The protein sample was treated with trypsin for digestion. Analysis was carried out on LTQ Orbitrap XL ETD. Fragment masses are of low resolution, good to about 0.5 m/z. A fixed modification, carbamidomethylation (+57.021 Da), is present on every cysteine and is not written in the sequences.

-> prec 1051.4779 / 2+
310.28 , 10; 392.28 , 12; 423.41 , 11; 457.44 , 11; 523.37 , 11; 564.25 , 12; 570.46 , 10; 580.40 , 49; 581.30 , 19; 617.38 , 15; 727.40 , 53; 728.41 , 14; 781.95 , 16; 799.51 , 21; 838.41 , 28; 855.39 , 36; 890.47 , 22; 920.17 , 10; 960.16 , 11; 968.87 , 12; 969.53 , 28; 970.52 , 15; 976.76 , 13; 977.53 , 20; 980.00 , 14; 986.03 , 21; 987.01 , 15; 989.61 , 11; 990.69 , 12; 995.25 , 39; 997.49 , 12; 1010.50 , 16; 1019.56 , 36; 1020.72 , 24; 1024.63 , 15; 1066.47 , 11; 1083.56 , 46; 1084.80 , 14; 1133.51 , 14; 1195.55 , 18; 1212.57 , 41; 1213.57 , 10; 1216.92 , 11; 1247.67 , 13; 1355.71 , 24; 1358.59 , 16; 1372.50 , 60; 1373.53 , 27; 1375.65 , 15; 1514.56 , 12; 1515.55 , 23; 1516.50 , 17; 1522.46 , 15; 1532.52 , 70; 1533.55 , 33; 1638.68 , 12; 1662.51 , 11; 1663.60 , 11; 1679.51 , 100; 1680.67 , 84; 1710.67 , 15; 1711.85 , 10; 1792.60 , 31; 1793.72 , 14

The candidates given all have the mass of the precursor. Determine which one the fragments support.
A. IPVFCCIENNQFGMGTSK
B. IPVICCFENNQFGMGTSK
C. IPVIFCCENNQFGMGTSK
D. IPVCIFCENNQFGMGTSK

C = IPVIFCCENNQFGMGTSK.

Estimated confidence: confident, 99%
Annotation: 392.28 [y4+] | 523.37 [y5+] | 580.40 [y6+] | 727.40 [y7+] | 855.39 [y8+] | 969.53 [y9+] | 1083.56 [y10+] | 1212.57 [y11+] | 1372.50 [y12+] | 1532.52 [y13+] | 1679.51 [y14+] | 1792.60 [y15+] | 995.25 [y17++] | 310.28 [b3+] | 423.41 [b4+] | 570.46 [b5+] | 890.47 [b7+] | 1019.56 [b8+] | 1133.51 [b9+] | 1247.67 [b10+] | 1375.65 [b11+] | 1710.67 [b14+] | 838.41 [y8-NH3+] | 1066.47 [y10-NH3+] | 1195.55 [y11-NH3+] | 1514.56 [y13-H2O+] | 1515.55 [y13-NH3+] | 1358.59 [b11-NH3+] | 581.30 [y6+ isotope] | 728.41 [y7+ isotope] | 970.52 [y9+ isotope] | 1020.72 [b8+ isotope] | 1213.57 [y11+ isotope] | 1373.53 [y12+ isotope] | 1516.50 [y13-NH3+ isotope] | 1533.55 [y13+ isotope] | 1680.67 [y14+ isotope] | 1711.85 [b14+ isotope] | 1793.72 [y15+ isotope]